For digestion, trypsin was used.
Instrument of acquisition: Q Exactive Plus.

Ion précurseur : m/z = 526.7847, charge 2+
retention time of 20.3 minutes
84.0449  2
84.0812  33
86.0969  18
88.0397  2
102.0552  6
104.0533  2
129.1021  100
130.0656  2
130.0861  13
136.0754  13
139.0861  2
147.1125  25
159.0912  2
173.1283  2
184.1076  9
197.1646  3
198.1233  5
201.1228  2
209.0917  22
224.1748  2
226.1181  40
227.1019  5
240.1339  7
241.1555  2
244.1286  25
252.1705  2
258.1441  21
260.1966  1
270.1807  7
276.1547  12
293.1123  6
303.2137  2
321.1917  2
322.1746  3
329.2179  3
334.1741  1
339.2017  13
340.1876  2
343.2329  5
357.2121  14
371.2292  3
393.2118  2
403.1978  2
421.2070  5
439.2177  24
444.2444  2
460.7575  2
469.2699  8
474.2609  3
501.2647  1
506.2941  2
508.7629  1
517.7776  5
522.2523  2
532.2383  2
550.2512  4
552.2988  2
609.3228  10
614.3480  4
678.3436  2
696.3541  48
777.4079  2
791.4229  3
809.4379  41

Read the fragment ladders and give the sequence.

The neutral mass is 1051.555 Da for the 2+ precursor at m/z 526.7847.

The y series goes from the C-terminus, and its starting value is water plus a proton (19.018):
y1 147.1125: +128.0947 = K
y2 276.1547: +129.0422 = E
y3 439.2177: +163.0630 = Y
y4 552.2988: +113.0811 = L/I
y5 609.3228: +57.0240 = G
y6 696.3541: +87.0313 = S
y7 809.4379: +113.0838 = L/I
Interval from the last y ion to the full peptide (MH+): 243.12 = possibly D + K, or R + S

b series, read from the N-terminus, beginning at a proton (1.007):
b2 244.1286: +243.1213 = possibly D + K, or R + S
b3 357.2121: +113.0835 = L/I
b4 444.2444: +87.0323 = S
b5 501.2647: +57.0203 = G
b6 614.3480: +113.0833 = L/I
b7 777.4079: +163.0599 = Y
Spacing between the final b ion and MH+ minus water: 257.14 = possibly E + K, or R + T

The steps fix [243.1213]LSGLYEK, where a mass stands for residues that they leave open. L stands for leucine or isoleucine, which have the same mass.

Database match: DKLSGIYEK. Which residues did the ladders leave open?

The gap of 243.1213 is DK, calculated 243.122.
The peptide's calculated mass is 1051.555 Da.

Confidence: high, 99%
Explained peaks: 84.0449 Imm-E-H2O | 84.0812 Imm-K-NH3 | 86.0969 Imm-L/I | 88.0397 a1 | 102.0552 Imm-E | 129.1021 y1-H2O | 130.0861 y1-NH3 | 136.0754 Imm-Y | 147.1125 y1 | 173.1283 int LS-CO | 201.1228 int LS | 226.1181 b2-H2O | 227.1019 b2-NH3 | 244.1286 b2 | 258.1441 y2-H2O | 276.1547 y2 | 293.1123 int YE | 329.2179 a3 | 334.1741 int GIY | 339.2017 b3-H2O | 340.1876 b3-NH3 | 357.2121 b3 | 371.2292 int LSGI | 421.2070 y3-H2O | 439.2177 y3 | 444.2444 b4 | 460.7575 y8-NH3 2+ | 469.2699 y8 2+ | 501.2647 b5 | 517.7776 prec-H2O 2+ | 552.2988 y4 | 609.3228 y5 | 614.3480 b6 | 678.3436 y6-H2O | 696.3541 y6 | 777.4079 b7 | 791.4229 y7-H2O | 809.4379 y7